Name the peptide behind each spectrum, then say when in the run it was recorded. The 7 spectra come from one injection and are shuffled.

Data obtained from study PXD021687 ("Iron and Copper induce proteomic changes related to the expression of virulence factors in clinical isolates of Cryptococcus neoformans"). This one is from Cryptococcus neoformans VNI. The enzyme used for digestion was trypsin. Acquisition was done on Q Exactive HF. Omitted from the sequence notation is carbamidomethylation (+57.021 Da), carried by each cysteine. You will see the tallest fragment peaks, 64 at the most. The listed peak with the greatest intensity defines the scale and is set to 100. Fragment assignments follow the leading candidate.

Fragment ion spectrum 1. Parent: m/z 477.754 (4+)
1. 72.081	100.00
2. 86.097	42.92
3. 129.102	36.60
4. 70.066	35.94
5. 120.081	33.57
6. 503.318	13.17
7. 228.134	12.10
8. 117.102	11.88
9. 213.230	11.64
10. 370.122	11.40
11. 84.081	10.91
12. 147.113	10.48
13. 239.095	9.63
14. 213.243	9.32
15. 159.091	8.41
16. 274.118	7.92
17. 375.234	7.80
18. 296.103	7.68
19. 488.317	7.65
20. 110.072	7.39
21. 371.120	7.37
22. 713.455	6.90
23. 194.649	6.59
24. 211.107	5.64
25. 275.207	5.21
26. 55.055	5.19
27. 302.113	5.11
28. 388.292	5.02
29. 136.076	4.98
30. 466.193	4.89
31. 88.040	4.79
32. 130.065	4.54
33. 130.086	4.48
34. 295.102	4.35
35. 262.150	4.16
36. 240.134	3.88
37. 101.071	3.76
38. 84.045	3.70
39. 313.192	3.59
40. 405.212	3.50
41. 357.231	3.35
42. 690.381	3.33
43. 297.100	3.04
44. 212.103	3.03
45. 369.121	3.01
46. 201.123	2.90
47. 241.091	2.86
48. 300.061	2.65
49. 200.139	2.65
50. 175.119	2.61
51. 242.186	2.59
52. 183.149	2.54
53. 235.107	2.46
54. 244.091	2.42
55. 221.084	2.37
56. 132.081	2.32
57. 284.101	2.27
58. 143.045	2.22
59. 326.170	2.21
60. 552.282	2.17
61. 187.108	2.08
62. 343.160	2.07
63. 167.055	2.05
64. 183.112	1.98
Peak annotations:
m/z 147.113: y(1) +K
m/z 275.207: y(2) +K
m/z 388.292: y(3) +L
m/z 194.649: y(3) 2+
m/z 503.318: y(4) +D
m/z 713.455: y(6) +PI
m/z 357.231: y(6) 2+
m/z 690.381: y(11) 2+
m/z 228.134: b(2) +VQ
m/z 343.160: b(3) +D
m/z 129.102: y(1)-H2O
m/z 130.086: y(1)-NH3
m/z 211.107: b(2)-NH3
m/z 200.139: a(2)
m/z 242.186: internal LK
m/z 244.091: internal QD
m/z 274.118: internal DW-CO
m/z 302.113: internal DW
m/z 326.170: internal PID
m/z 405.212: internal FEK
m/z 552.282: internal FEKF
m/z 70.066: imm P
m/z 72.081: imm V
m/z 84.045: imm E-H2O
m/z 84.081: imm K-NH3
m/z 86.097: imm L/I
m/z 88.040: imm D
m/z 101.071: imm Q
m/z 120.081: imm F
m/z 159.091: imm W
Putative peptide: VQDWDFEKFPIDLKK, probability 0.99
RT: 91.8 min

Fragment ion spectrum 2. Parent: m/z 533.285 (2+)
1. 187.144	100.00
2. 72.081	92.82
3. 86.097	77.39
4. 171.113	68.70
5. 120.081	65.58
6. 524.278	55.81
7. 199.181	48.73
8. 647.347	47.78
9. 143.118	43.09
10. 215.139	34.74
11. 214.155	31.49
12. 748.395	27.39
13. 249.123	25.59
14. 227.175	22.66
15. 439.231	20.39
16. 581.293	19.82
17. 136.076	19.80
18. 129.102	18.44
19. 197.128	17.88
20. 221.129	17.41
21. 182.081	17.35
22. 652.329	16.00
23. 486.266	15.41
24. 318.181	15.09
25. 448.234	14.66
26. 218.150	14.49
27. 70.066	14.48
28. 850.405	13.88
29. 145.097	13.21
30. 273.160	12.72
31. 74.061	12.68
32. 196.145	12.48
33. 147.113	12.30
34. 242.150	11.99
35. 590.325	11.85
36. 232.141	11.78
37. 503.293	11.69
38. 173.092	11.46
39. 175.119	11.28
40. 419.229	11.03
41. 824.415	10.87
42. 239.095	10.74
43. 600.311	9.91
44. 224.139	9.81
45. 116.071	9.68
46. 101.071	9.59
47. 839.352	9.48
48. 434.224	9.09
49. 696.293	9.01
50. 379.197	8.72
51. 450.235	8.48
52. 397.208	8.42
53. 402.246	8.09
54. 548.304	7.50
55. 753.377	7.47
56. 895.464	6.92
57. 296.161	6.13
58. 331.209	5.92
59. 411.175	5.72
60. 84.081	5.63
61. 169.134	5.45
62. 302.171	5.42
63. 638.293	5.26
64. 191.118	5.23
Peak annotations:
m/z 175.119: y(1) +R
m/z 232.141: y(2) +G
m/z 331.209: y(3) +V
m/z 402.246: y(4) +A
m/z 503.293: y(5) +T
m/z 590.325: y(6) +S
m/z 647.347: y(7) +G
m/z 748.395: y(8) +T
m/z 895.464: y(9) +F
m/z 448.234: y(9) 2+
m/z 171.113: b(2) +VA
m/z 318.181: b(3) +F
m/z 419.229: b(4) +T
m/z 486.266: y(5)-NH3
m/z 439.231: y(9)-H2O 2+
m/z 143.118: a(2)
m/z 524.278: parent-H2O 2+
m/z 145.097: internal TA-CO
m/z 173.092: internal TA
m/z 221.129: internal FT-CO
m/z 249.123: internal FT
m/z 72.081: imm V
m/z 74.061: imm T
m/z 120.081: imm F
Putative peptide: VAFTGSTAVGR, probability 0.90
RT: 44.0 min

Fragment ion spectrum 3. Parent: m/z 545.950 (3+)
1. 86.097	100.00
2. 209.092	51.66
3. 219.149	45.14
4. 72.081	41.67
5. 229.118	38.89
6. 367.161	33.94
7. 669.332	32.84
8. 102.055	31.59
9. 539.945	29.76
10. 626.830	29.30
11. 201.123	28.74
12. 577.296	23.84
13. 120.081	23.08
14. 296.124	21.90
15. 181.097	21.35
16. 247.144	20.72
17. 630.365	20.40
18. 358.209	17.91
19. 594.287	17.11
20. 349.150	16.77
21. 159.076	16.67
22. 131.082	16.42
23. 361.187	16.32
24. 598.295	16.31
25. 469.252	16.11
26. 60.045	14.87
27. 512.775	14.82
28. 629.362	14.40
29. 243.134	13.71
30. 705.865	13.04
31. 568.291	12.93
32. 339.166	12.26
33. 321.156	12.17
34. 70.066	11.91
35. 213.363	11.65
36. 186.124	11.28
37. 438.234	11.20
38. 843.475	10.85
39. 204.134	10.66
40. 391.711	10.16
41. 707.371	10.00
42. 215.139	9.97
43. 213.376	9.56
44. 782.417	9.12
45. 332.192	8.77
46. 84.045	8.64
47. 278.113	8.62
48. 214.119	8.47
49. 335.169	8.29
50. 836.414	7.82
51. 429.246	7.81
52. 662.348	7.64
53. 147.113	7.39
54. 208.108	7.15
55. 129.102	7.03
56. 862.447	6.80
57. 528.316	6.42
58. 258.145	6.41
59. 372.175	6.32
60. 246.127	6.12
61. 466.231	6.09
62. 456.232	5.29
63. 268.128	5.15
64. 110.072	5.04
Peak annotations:
m/z 147.113: y(1) +K
m/z 204.134: y(2) +G
m/z 332.192: y(3) +Q
m/z 469.252: y(4) +H
m/z 598.295: y(5) +E
m/z 669.332: y(6) +A
m/z 335.169: y(6) 2+
m/z 782.417: y(7) +I
m/z 391.711: y(7) 2+
m/z 456.232: y(8) 2+ +E
m/z 512.775: y(9) 2+ +L
m/z 577.296: y(10) 2+ +E
m/z 626.830: y(11) 2+ +V
m/z 662.348: y(12) 2+ +A
m/z 705.865: y(13) 2+ +S
m/z 129.102: y(1)-H2O
m/z 186.124: y(2)-H2O
m/z 568.291: y(10)-H2O 2+
m/z 208.108: b(2)-H2O
m/z 209.092: b(2)-NH3
m/z 296.124: b(3)-NH3
m/z 367.161: b(4)-NH3
m/z 466.231: b(5)-NH3
m/z 594.287: b(6)-H2O
m/z 707.371: b(7)-H2O
m/z 836.414: b(8)-H2O
m/z 539.945: parent-H2O 3+
m/z 131.082: internal SA-CO
m/z 159.076: internal SA
m/z 201.123: internal VE-CO
m/z 215.139: internal EL-CO
m/z 229.118: internal VE
m/z 243.134: internal EL
m/z 258.145: internal SAV
m/z 372.175: internal ELE
m/z 60.045: imm S
m/z 70.066: imm P
m/z 72.081: imm V
m/z 84.045: imm E-H2O
m/z 86.097: imm L/I
m/z 102.055: imm E
m/z 110.072: imm H
Putative peptide: QPSAVELEIAEHQGK, probability 0.99
Another precursor seems to contribute: FVNVTVAPGGK (2+, m/z 544.81): b(2) 247.144, y(4) 358.209, b(3) 361.187, y(5) 429.246, y(6) 528.316, y(7) 629.362
RT: 53.6 min

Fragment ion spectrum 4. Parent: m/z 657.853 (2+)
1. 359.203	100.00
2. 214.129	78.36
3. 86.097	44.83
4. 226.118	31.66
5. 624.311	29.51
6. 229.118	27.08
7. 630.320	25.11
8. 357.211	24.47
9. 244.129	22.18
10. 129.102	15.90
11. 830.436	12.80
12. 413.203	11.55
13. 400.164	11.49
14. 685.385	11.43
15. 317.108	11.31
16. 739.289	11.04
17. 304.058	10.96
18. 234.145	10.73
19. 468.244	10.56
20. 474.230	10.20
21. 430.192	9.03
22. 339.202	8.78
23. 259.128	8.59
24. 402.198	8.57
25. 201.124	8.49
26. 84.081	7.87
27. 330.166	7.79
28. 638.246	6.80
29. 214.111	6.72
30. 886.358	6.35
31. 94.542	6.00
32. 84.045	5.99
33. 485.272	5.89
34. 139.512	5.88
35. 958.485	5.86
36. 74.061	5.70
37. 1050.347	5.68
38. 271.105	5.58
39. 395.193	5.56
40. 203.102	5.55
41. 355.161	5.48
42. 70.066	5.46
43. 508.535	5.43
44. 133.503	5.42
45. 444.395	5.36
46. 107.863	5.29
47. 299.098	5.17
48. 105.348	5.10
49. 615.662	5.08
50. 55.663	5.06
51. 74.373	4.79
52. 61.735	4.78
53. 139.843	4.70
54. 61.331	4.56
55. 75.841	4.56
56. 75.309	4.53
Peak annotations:
m/z 359.203: y(3) +PSR
m/z 474.230: y(4) +D
m/z 630.320: y(6) +GV
m/z 830.436: y(8) +SL
m/z 244.129: b(2) +DK
m/z 357.211: b(3) +L
m/z 485.272: b(4) +Q
m/z 685.385: b(6) +SL
m/z 226.118: b(2)-H2O
m/z 339.202: b(3)-H2O
m/z 468.244: b(4)-NH3
m/z 201.124: internal SL
m/z 70.066: imm P
m/z 84.045: imm Q-NH3
m/z 84.081: imm K-NH3
m/z 86.097: imm L/I
Putative peptide: DKLQSLGVDPSR, probability 0.99
Another precursor seems to contribute: LDTTFTCDESK (2+, m/z 658.79): b(2) 229.118, y(2) 234.145, b(3) 330.166, y(5) 638.246, y(6) 739.289, y(7) 886.358
RT: 47.9 min

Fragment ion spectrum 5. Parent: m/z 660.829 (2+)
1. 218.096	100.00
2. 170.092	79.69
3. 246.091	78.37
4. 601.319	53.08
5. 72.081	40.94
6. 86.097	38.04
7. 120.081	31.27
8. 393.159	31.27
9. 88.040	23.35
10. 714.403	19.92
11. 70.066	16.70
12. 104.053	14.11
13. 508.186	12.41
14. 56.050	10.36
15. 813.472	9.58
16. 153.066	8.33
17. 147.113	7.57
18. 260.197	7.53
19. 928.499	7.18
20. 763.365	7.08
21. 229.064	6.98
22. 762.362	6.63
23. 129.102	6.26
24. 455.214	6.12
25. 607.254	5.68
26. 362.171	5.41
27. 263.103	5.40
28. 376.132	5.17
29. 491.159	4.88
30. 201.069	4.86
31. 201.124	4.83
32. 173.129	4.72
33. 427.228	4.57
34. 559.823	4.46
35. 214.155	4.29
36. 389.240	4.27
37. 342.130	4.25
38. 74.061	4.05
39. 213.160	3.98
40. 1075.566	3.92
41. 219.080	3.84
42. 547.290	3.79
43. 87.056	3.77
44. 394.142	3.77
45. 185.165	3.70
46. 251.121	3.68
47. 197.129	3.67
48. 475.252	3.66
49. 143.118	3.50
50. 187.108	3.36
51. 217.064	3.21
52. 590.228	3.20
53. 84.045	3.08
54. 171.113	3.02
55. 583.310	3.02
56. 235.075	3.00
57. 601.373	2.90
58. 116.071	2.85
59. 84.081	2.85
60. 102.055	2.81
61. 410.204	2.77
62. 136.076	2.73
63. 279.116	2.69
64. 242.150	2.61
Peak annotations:
m/z 147.113: y(1) +K
m/z 260.197: y(2) +L
m/z 389.240: y(3) +E
m/z 601.319: y(5) +PD
m/z 714.403: y(6) +L
m/z 813.472: y(7) +V
m/z 928.499: y(8) +D
m/z 1075.566: y(9) +F
m/z 246.091: b(2) +NM
m/z 393.159: b(3) +F
m/z 508.186: b(4) +D
m/z 607.254: b(5) +V
m/z 129.102: y(1)-H2O
m/z 583.310: y(5)-H2O
m/z 229.064: b(2)-NH3
m/z 376.132: b(3)-NH3
m/z 491.159: b(4)-NH3
m/z 590.228: b(5)-NH3
m/z 87.056: a(1)
m/z 218.096: a(2)
m/z 185.165: internal VL-CO
m/z 213.160: internal VL
m/z 251.121: internal MF-CO
m/z 263.103: internal FD
m/z 279.116: internal MF
m/z 342.130: internal PDE
m/z 362.171: internal FDV
m/z 394.142: internal MFD
m/z 455.214: internal LPDE
m/z 475.252: internal FDVL
m/z 70.066: imm P
m/z 72.081: imm V
m/z 84.045: imm E-H2O
m/z 84.081: imm K-NH3
m/z 86.097: imm L/I
m/z 88.040: imm D
m/z 102.055: imm E
m/z 104.053: imm M
m/z 120.081: imm F
Putative peptide: NMFDVLPDELK, probability 0.99
RT: 110.9 min

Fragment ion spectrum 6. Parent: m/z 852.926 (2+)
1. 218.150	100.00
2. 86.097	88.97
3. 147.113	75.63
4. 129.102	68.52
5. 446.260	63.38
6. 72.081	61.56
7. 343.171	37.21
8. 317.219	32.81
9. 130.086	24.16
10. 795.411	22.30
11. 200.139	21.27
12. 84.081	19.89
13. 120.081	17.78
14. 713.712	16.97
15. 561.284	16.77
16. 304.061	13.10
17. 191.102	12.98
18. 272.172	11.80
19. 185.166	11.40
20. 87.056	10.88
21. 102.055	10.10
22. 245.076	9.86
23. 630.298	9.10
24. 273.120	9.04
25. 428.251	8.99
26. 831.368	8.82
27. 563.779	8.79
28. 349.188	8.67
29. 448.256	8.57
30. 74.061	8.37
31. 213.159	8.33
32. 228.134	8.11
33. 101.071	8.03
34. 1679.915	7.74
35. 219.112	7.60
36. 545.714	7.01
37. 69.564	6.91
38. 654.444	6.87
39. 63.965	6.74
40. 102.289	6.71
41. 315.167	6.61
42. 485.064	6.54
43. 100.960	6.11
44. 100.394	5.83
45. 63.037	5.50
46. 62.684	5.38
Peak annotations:
m/z 147.113: y(1) +K
m/z 218.150: y(2) +A
m/z 317.219: y(3) +V
m/z 446.260: y(4) +E
m/z 561.284: y(5) +D
m/z 795.411: y(14) 2+
m/z 343.171: b(3) +DAR
m/z 831.368: b(7)
m/z 630.298: b(11) 2+
m/z 129.102: y(1)-H2O
m/z 130.086: y(1)-NH3
m/z 200.139: y(2)-H2O
m/z 428.251: y(4)-H2O
m/z 563.779: b(10)-H2O 2+
m/z 245.076: internal ED
m/z 72.081: imm V
m/z 74.061: imm T
m/z 84.081: imm K-NH3
m/z 86.097: imm L/I
m/z 102.055: imm E
m/z 120.081: imm F
Putative peptide: DARPFEDLTVDEVAK, probability 0.99
RT: 81.1 min

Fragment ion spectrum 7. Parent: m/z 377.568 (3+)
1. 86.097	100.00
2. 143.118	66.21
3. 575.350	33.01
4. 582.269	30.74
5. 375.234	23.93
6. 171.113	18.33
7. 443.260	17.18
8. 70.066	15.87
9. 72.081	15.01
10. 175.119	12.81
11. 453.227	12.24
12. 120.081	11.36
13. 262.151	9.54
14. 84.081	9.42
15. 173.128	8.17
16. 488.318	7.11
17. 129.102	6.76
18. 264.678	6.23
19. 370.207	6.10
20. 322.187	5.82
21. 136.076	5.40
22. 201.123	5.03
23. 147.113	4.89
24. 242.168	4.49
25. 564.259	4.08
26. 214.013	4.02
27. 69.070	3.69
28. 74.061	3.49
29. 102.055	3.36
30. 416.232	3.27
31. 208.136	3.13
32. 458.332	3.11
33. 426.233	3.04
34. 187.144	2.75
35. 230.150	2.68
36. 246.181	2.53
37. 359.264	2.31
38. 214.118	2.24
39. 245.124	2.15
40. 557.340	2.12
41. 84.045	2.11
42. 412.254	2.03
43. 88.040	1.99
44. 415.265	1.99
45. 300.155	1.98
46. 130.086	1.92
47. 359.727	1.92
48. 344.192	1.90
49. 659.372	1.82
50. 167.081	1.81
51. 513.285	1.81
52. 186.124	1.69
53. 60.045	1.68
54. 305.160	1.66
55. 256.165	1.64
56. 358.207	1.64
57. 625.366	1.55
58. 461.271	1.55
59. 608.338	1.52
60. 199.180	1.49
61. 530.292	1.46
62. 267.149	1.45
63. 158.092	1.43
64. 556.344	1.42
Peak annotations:
m/z 175.119: y(1) +R
m/z 262.151: y(2) +S
m/z 375.234: y(3) +L
m/z 488.318: y(4) +L
m/z 575.350: y(5) +S
m/z 230.150: b(2) +TK
m/z 344.192: b(3) +N
m/z 443.260: b(4) +V
m/z 556.344: b(5) +I
m/z 158.092: y(1)-NH3
m/z 245.124: y(2)-NH3
m/z 358.207: y(3)-NH3
m/z 557.340: y(5)-H2O
m/z 426.233: b(4)-NH3
m/z 625.366: b(6)-H2O
m/z 74.061: a(1)
m/z 415.265: a(4)
m/z 173.128: internal IS-CO
m/z 186.124: internal NV-CO
m/z 201.123: internal IS
m/z 214.118: internal NV
m/z 60.045: imm S
m/z 72.081: imm V
m/z 84.081: imm K-NH3
m/z 86.097: imm L/I
Putative peptide: TKNVISLLSR, probability 0.99
Another precursor seems to contribute: KMGVPYVIVK (3+, m/z 378.56): y(1) 147.113, y(2) 246.181, y(3) 359.264, b(4) 416.232, y(4) 458.332, b(5) 513.285
RT: 59.5 min